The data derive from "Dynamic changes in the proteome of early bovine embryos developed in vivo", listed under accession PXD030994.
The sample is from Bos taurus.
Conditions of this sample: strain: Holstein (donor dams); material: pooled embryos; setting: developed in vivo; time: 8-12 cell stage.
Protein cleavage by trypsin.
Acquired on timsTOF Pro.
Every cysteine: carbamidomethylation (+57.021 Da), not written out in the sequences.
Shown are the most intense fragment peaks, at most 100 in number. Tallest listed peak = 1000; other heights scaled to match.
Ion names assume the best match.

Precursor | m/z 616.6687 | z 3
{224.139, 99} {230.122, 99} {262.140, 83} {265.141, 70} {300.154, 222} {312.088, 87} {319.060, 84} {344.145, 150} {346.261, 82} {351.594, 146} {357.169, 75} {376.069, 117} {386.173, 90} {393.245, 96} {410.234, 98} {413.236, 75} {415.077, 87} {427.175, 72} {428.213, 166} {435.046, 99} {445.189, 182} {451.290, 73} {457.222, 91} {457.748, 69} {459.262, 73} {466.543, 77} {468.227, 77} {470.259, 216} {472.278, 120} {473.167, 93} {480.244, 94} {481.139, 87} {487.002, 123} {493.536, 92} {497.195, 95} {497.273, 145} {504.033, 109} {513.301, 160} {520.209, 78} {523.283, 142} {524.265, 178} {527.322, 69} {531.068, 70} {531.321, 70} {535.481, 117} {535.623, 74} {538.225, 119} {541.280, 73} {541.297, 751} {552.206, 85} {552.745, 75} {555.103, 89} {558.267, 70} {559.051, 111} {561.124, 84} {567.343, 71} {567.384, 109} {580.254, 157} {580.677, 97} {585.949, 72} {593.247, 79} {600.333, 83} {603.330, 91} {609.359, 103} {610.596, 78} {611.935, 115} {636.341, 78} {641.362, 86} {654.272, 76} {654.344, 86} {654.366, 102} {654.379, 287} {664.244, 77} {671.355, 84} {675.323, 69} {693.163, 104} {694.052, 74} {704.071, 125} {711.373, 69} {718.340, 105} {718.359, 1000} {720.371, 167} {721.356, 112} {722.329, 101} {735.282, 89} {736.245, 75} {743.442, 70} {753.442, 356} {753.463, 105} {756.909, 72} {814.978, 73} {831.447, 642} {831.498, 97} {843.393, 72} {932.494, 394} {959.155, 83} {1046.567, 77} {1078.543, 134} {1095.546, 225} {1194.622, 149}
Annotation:
mz,ion
262.140,y2
300.154,b3
344.145,internal IDD
428.213,b4
445.189,internal TIDD
457.748,y8-H2O++
470.259,internal DIQL
513.301,a5
523.283,b5-H2O
524.265,b5-NH3
541.297,b5
603.330,y5
654.366,y11++
654.379,b6
718.359,y6
753.442,b7
831.447,y7
932.494,y8
1078.543,y9-NH3
1095.546,y9
1194.622,y10
ID: ADIQLLVYTIDDLIDK, probability 0.99
Mods: none
Theoretical neutral mass: 1846.9928 Da
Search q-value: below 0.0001
From protein: Palmitoyl-protein thioesterase ABHD10, mitochondrial (ABHD10, Q5E9H9)
Protein positions: 285-300
Organism: Bos taurus
Precursor neutral mass: 1846.984 Da
Residues whose order the peaks leave open: A1-I3, D12-I14, D15-K16